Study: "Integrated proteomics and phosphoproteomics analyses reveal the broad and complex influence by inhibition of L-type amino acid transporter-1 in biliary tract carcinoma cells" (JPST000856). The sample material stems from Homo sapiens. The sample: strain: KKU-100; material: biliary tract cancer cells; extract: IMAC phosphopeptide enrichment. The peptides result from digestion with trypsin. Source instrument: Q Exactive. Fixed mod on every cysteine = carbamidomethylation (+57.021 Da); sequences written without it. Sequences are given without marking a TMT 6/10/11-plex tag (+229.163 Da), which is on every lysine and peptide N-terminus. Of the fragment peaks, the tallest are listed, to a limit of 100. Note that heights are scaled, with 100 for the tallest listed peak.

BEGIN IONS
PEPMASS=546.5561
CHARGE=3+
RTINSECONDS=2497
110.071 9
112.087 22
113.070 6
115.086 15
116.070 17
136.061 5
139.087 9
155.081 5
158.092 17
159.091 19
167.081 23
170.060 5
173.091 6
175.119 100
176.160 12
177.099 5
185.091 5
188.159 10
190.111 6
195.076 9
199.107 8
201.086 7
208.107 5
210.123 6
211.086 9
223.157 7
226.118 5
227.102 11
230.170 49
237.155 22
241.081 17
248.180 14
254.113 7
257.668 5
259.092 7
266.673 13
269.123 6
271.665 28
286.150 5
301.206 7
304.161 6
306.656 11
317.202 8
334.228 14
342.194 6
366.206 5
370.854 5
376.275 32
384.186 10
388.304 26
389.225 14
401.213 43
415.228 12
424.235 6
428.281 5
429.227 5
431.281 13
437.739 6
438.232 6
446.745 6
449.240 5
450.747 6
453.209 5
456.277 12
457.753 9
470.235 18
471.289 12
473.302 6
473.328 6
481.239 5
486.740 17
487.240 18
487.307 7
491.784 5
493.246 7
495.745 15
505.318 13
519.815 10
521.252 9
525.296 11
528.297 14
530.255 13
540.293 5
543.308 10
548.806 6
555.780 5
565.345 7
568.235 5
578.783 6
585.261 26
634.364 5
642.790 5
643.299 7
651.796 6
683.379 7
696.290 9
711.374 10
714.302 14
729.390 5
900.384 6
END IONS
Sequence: SRS[Phospho]WEDS[Phospho]PER
Match probability: 99%
Elemental formula: C59[13C]4H99N18[15N]O28P2 | Calculated monoisotopic mass: 1636.6487 Da | Intensity explained: 39% | Cleavages seen: 5 of 9 | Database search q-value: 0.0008 | Source protein: Tight junction protein 2 (TJP2, Q9UDY2) | Location: 168-177 | Organism: Homo sapiens | Order not fixed by the main ion series: S3-S7
Ions assigned:
175.119: y1+
304.161: y2+
401.213: y3+
317.202: b1+
473.302: b2+
237.155: b2++
158.092: y1-NH3+
286.150: y2-H2O+
384.186: y3-NH3+
470.235: y4-H3PO4+
585.261: y5-H3PO4+
714.302: y6-H3PO4+
900.384: y7-H3PO4+
456.277: b2-NH3+
271.665: b3-H3PO4++
429.227: b5-H3PO4++
486.740: b6-H3PO4++
112.087: Imm-R-NH3
159.091: Imm-W
230.170: cleaved tag
487.240: b6-H3PO4++ isotope